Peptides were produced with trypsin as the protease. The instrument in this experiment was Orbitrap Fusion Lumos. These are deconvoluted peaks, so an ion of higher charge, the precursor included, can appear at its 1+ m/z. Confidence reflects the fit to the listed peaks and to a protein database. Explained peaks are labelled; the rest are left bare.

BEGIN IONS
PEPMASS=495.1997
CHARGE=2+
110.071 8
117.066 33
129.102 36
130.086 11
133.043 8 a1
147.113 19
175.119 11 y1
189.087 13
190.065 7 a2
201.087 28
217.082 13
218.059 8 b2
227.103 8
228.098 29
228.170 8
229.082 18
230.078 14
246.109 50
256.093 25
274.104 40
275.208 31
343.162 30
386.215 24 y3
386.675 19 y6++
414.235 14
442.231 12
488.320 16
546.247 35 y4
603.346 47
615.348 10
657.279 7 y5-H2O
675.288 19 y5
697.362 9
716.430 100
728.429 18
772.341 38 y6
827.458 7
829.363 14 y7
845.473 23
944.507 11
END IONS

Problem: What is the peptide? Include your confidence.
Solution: C[Carbamidomethyl]GPEC[Carbamidomethyl]PNR (secure)